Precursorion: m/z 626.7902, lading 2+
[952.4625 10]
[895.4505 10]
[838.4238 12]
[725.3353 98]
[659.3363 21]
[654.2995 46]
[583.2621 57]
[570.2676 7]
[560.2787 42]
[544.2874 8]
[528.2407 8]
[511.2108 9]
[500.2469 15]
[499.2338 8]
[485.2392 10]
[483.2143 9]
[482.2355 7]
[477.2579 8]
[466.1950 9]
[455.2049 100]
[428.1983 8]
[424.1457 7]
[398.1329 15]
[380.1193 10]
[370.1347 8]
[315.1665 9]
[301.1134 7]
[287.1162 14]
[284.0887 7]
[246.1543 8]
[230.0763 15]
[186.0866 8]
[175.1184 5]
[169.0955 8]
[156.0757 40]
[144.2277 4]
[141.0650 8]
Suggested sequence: ANDGGLAAGAPAMH (prob. 99%)
Modifications: none | Bonds covered: 10 of 13 | Source protein: A-kinase anchor protein 8 (AKAP8, O43823) | Residues: 63-76 | Organism: Homo sapiens | Measured neutral mass: 1251.566 Da
Marked peaks:
y1: 156.0757
y2: 287.1162
y4: 455.2049
y6: 583.2621
y7: 654.2995
y8: 725.3353
y9: 838.4238
y10: 895.4505
y11: 952.4625
b2: 186.0866
b3: 301.1134
b6: 528.2407
b3-NH3: 284.0887
b5-NH3: 398.1329
b6-NH3: 511.2108
a6: 500.2469
int. AP: 169.0955
int. ND: 230.0763

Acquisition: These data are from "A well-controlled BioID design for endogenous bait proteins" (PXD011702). Biological source: Homo sapiens. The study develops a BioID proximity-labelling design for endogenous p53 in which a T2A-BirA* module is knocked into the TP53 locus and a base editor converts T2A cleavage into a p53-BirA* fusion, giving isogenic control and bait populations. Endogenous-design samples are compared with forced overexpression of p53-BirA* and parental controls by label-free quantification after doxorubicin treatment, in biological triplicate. Sample details: strain: HCT116; material: cells; treatment: doxorubicin and biotin; dose: doxorubicin 1 µM; biotin 50 µM; time: 24 h; medium: McCoy's 5A with dialyzed FBS; extract: streptavidin enrichment of biotinylated proteins. Enzymatic digestion was performed using trypsin. Analysis was carried out on Q Exactive. Charge deconvolution was applied to those fragments whose charge was readable.